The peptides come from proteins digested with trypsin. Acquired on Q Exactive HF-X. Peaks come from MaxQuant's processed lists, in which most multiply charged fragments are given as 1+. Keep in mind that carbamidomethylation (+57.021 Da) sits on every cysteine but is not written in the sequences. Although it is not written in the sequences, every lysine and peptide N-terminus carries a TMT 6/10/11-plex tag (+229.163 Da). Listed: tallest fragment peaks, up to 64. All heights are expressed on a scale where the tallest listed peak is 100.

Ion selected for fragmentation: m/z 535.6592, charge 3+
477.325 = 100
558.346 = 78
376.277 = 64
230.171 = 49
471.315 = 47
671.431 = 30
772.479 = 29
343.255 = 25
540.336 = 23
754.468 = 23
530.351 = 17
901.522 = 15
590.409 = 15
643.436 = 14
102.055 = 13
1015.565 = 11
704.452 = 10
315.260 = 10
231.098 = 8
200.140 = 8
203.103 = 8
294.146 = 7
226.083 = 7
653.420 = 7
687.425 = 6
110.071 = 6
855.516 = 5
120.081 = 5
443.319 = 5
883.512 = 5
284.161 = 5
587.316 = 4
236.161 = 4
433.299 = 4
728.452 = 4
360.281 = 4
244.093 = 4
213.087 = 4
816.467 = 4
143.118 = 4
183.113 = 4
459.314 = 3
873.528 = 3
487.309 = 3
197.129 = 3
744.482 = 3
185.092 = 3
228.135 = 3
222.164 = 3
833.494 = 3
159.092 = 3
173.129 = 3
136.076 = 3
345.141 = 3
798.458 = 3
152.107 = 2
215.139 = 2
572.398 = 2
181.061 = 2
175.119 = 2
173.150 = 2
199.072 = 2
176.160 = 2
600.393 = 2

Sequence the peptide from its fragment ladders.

The precursor is at m/z 535.6592, its charge is 3+, and its neutral mass is 1603.956 Da.

y-ion series, C-terminus onward, starting at 19.018 (water plus a proton):
y1 376.277: +357.259 = K(+229.16)
y2 477.325: +101.048 = T
y3 590.409: +113.084 = L/I
y4 704.452: +114.043 = N
y5 833.494: +129.042 = E
Step from the last y ion to MH+: 771.47 = a gap of unknown composition

Beginning at a proton (1.007), read the b ions from the N-terminus:
b1 343.255: +342.248 = L/I with the terminal +229.16
b2 471.315: +128.060 = Q
b3 558.346: +87.031 = S
b4 671.431: +113.085 = L/I
b5 772.479: +101.048 = T
b6 901.522: +129.043 = E
b7 1015.565: +114.043 = N
Step from the last b ion to MH+ less water: 571.39 = a gap of unknown composition

The spectrum is assigned to LQSLTENLTK, calculated mass 1603.955 Da. The steps do not tell L from I, so the letters chosen there are not shown by the ladders.

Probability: 99%
Explained peaks:
y1 376.28
y2 477.33
y3 590.41
y4 704.45
y5 833.49
b1 343.26
b2 471.32
b3 558.35
b4 671.43
b5 772.48
b6 901.52
b7 1015.57
y2-18 459.31
y3-18 572.40
y4-17 687.43
y5-17 816.47
b3-18 540.34
b4-18 653.42
b5-18 754.47
b6-18 883.51
a1 315.26
a2 443.32
a3 530.35
a4 643.44
a5 744.48
a6 873.53
int. LT-18 197.13
int. NL-28 200.14
int. TE-28 203.10
int. TE-18 213.09
int. LT 215.14
int. EN-18 226.08
int. NL 228.14
int. TE 231.10
int. EN 244.09
int. TEN 345.14
Imm-E 102.06
cleaved tag 230.17